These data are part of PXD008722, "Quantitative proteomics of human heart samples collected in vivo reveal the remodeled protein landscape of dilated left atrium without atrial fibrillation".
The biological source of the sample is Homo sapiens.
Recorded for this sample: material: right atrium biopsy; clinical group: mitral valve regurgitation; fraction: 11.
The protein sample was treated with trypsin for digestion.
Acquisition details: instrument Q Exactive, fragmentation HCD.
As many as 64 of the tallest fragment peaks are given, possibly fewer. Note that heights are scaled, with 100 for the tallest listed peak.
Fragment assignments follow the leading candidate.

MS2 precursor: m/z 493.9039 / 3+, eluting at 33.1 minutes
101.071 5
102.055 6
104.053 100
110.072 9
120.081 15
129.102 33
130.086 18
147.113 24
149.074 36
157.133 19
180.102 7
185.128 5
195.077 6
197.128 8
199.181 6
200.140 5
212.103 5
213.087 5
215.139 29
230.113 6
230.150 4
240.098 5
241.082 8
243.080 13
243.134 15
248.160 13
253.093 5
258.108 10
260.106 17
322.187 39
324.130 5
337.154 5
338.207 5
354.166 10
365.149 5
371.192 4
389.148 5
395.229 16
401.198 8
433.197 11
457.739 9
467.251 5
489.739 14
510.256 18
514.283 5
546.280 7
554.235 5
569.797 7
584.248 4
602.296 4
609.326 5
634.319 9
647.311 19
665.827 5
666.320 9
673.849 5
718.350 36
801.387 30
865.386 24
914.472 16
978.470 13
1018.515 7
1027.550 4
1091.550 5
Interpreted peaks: 147.11 -> y1+ | 248.16 -> y2+ | 395.23 -> y3+ | 510.26 -> y4+ | 647.31 -> y5+ | 718.35 -> y6+ | 865.39 -> y7+ | 433.20 -> y7++ | 978.47 -> y8+ | 489.74 -> y8++ | 1091.55 -> y9+ | 546.28 -> y9++ | 260.11 -> b2+ | 389.15 -> b3+ | 129.10 -> y1-H2O+ | 130.09 -> y1-NH3+ | 230.15 -> y2-H2O+ | 801.39 -> y7-CH4SO+ | 401.20 -> y7-CH4SO++ | 914.47 -> y8-CH4SO+ | 457.74 -> y8-CH4SO++ | 1027.55 -> y9-CH4SO+ | 514.28 -> y9-CH4SO++ | 665.83 -> y11-H2O++ | 666.32 -> y11-NH3++ | 243.08 -> b2-NH3+ | 215.14 -> EL-CO internal | 230.11 -> QE-CO internal | 240.10 -> QE-H2O internal | 243.13 -> EL internal | 253.09 -> HD internal | 258.11 -> QE internal | 324.13 -> AHD internal | 371.19 -> QEL internal | 101.07 -> imm Q | 102.06 -> imm E | 104.05 -> imm M | 110.07 -> imm H | 120.08 -> imm F
Candidate: MQELLM(ox)AHDFTK
Match probability: 99%
Formula: C64H102N16O20S2
Monoisotopic mass: 1478.6898 Da
Share of listed intensity explained: 72%
Cleavages seen: 10 of 11
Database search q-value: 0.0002
Protein: EH domain-containing protein 2 (EHD2, Q9NZN4)
Species: Homo sapiens
Measured neutral mass: 1478.690 Da
Order not fixed by the main ion series: M1-Q2